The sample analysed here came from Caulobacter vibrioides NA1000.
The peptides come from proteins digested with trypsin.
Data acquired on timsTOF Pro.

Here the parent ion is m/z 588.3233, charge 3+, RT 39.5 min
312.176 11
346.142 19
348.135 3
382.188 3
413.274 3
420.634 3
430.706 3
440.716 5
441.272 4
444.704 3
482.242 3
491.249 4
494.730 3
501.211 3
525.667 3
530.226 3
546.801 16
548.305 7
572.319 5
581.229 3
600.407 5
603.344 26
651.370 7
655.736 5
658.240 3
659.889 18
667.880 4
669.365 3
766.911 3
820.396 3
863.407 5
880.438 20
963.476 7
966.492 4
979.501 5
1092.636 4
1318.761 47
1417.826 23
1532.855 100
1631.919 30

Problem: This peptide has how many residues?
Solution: Number of residues: 15.

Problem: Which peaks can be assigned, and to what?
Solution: 312.176 = y_2, 346.142 = b_3, 440.716 = y_7(2+), 441.272 = internal DVLL, 546.801 = y_9(2+), 603.344 = y_10(2+), 651.370 = y_11-17(2+), 659.889 = y_11(2+), 863.407 = y_7-17, 880.438 = y_7, 979.501 = y_8, 1318.761 = y_11, 1417.826 = y_12, 1532.855 = y_13, 1631.919 = y_14

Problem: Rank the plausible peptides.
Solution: MVDVLLLVPARDEHR
Conf.: confident, 99%

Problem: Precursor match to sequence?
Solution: The expected m/z is 588.3259, making the error -4.5 ppm.

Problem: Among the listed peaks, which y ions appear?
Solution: y2, y7, y8, y9, y10, y11, y12, y13 and y14.

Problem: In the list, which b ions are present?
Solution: b3.

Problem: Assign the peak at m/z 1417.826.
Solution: Assignment for m/z 1417.826: y_12, i.e. the last 12 residues (VLLLVPARDEHR), charge 1+.